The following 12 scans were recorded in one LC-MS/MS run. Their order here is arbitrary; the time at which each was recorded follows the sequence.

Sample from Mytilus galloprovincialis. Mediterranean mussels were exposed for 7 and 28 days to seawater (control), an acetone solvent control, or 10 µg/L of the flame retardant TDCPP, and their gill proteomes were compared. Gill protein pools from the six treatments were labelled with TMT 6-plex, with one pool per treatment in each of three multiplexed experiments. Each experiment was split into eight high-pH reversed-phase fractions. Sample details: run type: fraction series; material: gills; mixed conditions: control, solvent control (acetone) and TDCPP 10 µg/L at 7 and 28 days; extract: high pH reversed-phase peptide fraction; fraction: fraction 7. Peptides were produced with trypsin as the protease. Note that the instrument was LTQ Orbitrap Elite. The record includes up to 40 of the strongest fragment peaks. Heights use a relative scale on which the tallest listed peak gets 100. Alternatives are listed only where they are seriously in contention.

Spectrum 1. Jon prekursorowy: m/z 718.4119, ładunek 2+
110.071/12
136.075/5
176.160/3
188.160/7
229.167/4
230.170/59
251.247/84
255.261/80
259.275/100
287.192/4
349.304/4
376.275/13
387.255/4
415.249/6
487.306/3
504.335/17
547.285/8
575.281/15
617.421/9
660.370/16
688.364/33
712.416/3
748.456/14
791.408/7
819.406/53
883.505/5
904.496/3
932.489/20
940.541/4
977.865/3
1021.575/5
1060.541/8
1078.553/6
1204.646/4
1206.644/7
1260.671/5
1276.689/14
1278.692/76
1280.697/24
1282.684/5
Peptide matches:
1. (+229.16)-GGAC(+57.02)LMIQK(+229.16) | 0.99
Peak identities: y1 = 376.28, y2 = 504.34, y3 = 617.42, y4 = 748.46, y6 = 1021.58, b1 = 287.19, b3 = 415.25, b4 = 575.28, b5 = 688.36, b6 = 819.41, b7 = 932.49, b8 = 1060.54, y2-NH3 = 487.31, a3 = 387.26, a4 = 547.29, a5 = 660.37, a6 = 791.41, a7 = 904.50, tag ion = 230.17
Recorded at 106.4 min

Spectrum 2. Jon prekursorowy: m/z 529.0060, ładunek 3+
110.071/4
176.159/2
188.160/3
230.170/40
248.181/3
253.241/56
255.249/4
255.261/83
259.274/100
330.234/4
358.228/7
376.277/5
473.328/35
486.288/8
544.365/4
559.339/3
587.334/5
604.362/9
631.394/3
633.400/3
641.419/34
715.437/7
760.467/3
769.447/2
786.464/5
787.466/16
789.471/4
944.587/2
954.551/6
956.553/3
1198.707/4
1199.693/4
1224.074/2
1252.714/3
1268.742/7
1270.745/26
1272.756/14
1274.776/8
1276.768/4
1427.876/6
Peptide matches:
1. (+229.16)-GAQTK(+229.16)PAPK(+229.16) | 0.99
Peak identities: y1 = 376.28, y2 = 473.33, y3 = 544.37, y4 = 641.42, b2 = 358.23, b3 = 486.29, b4 = 587.33, b5 = 944.59, a2 = 330.23, a4 = 559.34, tag ion = 230.17
Recorded at 44.5 min

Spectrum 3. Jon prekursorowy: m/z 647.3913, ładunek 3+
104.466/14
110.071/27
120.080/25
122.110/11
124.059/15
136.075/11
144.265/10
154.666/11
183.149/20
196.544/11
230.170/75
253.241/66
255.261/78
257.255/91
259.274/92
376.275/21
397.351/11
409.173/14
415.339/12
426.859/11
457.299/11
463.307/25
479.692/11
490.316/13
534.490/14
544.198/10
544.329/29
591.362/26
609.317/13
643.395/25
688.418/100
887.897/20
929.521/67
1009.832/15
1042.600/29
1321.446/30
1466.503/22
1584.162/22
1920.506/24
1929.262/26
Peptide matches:
1. (+229.16)-VQSVQTGLPIPQSK(+229.16) | 0.99
Peak identities: y1 = 376.28, y2 = 463.31, y3 = 591.36, y4 = 688.42, b2 = 457.30, b3 = 544.33, b4 = 643.40, b7 = 929.52, b8 = 1042.60, tag ion = 230.17
Recorded at 128.2 min

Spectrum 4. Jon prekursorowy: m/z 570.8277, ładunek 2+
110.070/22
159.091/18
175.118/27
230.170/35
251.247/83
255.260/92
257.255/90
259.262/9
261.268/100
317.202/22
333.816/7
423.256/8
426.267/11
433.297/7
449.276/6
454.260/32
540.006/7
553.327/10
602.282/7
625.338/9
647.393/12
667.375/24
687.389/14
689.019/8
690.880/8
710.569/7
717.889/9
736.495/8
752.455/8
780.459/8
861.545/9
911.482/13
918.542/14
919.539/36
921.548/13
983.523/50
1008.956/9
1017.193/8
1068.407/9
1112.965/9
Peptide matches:
1. (+229.16)-SHVNIWR | 0.98
Peak identities: y1 = 175.12, y5 = 687.39, b1 = 317.20, b2 = 454.26, b3 = 553.33, b4 = 667.38, b5 = 780.46, a2 = 426.27, a5 = 752.46, imm(H) = 110.07, imm(W) = 159.09, tag ion = 230.17
Recorded at 57.2 min

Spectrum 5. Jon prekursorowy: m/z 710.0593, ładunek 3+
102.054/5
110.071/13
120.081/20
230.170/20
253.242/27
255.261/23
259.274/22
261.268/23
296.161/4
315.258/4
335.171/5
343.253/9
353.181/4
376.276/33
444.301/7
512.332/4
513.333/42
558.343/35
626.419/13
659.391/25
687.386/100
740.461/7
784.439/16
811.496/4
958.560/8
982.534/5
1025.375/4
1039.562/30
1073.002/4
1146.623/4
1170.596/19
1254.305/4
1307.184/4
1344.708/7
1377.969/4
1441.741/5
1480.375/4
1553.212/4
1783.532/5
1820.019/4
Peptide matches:
1. (+229.16)-ITNEPPTGMFANLHK(+229.16) | 0.99
Peak identities: y1 = 376.28, y2 = 513.33, y3 = 626.42, y4 = 740.46, y5 = 811.50, y6 = 958.56, y8 = 1146.62, y10 = 1344.71, b1 = 343.25, b2 = 444.30, b3 = 558.34, b4 = 687.39, b5 = 784.44, b7 = 982.53, b8 = 1039.56, b9 = 1170.60, a1 = 315.26, a4 = 659.39, PPT internal = 296.16, PPTG internal = 353.18, imm(E) = 102.05, imm(H) = 110.07, imm(F) = 120.08, tag ion = 230.17
Recorded at 134.3 min

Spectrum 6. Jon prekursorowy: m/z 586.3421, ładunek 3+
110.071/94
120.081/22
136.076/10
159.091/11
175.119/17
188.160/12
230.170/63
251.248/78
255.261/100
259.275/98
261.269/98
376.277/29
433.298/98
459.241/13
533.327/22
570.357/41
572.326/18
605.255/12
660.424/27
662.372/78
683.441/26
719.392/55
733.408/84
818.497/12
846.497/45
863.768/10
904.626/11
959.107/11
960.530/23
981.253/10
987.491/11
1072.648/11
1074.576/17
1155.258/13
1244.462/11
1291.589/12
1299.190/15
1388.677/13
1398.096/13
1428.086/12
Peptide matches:
1. (+229.16)-GFVEALNNLHGK(+229.16) | 0.99
Peak identities: y1 = 376.28, y2 = 433.30, y3 = 570.36, y4 = 683.44, b3 = 533.33, b4 = 662.37, b5 = 733.41, b6 = 846.50, b7 = 960.53, b8 = 1074.58, a6 = 818.50, imm(H) = 110.07, imm(F) = 120.08, tag ion = 230.17
Recorded at 124.3 min

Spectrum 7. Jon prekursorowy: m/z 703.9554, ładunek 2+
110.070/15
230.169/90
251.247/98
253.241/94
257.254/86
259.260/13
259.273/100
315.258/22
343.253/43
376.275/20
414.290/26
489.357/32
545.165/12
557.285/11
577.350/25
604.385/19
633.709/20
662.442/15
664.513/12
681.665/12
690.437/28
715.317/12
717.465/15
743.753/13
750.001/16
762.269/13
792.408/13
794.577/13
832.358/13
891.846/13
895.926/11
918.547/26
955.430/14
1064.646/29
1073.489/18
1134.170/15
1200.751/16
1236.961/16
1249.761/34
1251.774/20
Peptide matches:
1. (+229.16)-IAYLLDLK(+229.16) | 0.99
Peak identities: y1 = 376.28, y2 = 489.36, y3 = 604.39, y4 = 717.47, y7 = 1064.65, b1 = 343.25, b2 = 414.29, b3 = 577.35, b4 = 690.44, b6 = 918.55, a1 = 315.26, a4 = 662.44, tag ion = 230.17
Recorded at 187.7 min

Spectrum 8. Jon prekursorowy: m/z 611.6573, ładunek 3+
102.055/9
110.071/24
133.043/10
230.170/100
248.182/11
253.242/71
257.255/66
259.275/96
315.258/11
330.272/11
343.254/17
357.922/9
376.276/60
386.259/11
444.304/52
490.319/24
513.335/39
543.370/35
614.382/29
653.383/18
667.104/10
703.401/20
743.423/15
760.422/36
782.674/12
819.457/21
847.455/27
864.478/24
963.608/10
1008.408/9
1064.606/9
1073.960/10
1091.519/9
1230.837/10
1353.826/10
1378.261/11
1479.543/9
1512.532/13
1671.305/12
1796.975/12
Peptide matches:
1. (+229.16)-ITVC(+57.02)GSNEETHK(+229.16) | 0.99
Peak identities: y1 = 376.28, y2 = 513.34, y3 = 614.38, y4 = 743.42, b1 = 343.25, b2 = 444.30, b3 = 543.37, b4 = 703.40, b5 = 760.42, b6 = 847.46, a1 = 315.26, a6 = 819.46, imm(E) = 102.06, imm(H) = 110.07, imm(C(cam)) = 133.04, tag ion = 230.17
Recorded at 65.7 min

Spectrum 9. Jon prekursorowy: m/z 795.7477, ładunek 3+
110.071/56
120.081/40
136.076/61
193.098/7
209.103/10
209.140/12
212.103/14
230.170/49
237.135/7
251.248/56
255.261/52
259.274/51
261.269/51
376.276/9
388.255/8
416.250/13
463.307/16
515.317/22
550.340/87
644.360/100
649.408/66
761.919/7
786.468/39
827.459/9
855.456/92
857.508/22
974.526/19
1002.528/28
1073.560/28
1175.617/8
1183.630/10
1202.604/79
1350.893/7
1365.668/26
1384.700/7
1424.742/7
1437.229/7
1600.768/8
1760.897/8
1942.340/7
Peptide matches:
1. (+229.16)-WVEPNFAEYYAHVSSK(+229.16) | 0.99
Peak identities: y1 = 376.28, y2 = 463.31, y3 = 550.34, y4 = 649.41, y5 = 786.47, y6 = 857.51, y8 = 1183.63, b1 = 416.25, b2 = 515.32, b3 = 644.36, b5 = 855.46, b6 = 1002.53, b7 = 1073.56, b8 = 1202.60, b9 = 1365.67, a1 = 388.26, a5 = 827.46, a6 = 974.53, AH internal = 209.10, HV-CO internal = 209.14, PN internal = 212.10, HV internal = 237.14, imm(H) = 110.07, imm(F) = 120.08, imm(Y) = 136.08, tag ion = 230.17
Recorded at 160.6 min

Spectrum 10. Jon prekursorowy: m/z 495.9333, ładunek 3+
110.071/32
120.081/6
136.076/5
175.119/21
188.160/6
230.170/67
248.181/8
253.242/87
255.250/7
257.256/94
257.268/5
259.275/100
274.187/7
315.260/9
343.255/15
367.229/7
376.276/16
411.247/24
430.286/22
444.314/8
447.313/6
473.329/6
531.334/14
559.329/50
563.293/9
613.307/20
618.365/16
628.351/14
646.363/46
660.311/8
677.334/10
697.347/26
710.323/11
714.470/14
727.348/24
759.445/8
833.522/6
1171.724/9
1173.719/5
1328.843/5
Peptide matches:
1. (+229.16)-ISESLNSDHVR | 0.99
Peak identities: y1 = 175.12, y2 = 274.19, y3 = 411.25, y5 = 613.31, y6 = 727.35, b1 = 343.26, b2 = 430.29, b3 = 559.33, b4 = 646.36, b5 = 759.45, y6-NH3 = 710.32, b4-H2O = 628.35, a1 = 315.26, a3 = 531.33, a4 = 618.37, imm(H) = 110.07, tag ion = 230.17
Recorded at 62.8 min

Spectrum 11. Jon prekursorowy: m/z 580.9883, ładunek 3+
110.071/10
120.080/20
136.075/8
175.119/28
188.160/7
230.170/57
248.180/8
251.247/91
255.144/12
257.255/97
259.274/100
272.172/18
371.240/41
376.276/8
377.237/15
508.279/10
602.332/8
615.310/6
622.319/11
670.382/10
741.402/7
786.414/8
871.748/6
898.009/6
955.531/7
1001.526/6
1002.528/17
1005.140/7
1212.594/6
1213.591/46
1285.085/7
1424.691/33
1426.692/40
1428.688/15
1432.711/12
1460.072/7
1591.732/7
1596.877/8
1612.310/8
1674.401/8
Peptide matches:
1. (+229.16)-FMNFK(+229.16)EDVPR | 0.99
Peak identities: y1 = 175.12, y2 = 272.17, y3 = 371.24, y5 = 615.31, b1 = 377.24, b2 = 508.28, b3 = 622.32, y2-NH3 = 255.14, y6-NH3 = 955.53, K(+229.16)ED internal = 602.33, imm(F) = 120.08, tag ion = 230.17
Recorded at 126.3 min

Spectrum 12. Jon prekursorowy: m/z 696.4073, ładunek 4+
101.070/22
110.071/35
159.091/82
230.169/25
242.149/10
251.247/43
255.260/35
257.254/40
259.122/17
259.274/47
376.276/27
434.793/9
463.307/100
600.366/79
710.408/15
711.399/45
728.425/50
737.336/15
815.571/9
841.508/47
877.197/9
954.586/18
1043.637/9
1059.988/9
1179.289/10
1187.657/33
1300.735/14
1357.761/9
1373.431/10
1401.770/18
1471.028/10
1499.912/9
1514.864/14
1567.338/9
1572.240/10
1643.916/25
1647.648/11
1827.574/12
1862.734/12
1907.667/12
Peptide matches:
1. (+229.16)-EK(+229.16)ENIDITLQWLIQHSK(+229.16) | 0.99
Peak identities: y1 = 376.28, y2 = 463.31, y3 = 600.37, y4 = 728.43, y5 = 841.51, y6 = 954.59, b6 = 1187.66, b7 = 1300.74, b9 = 1514.86, y4-H2O = 710.41, y4-NH3 = 711.40, LQ internal = 242.15, imm(Q) = 101.07, imm(H) = 110.07, imm(W) = 159.09, tag ion = 230.17
Recorded at 179.8 min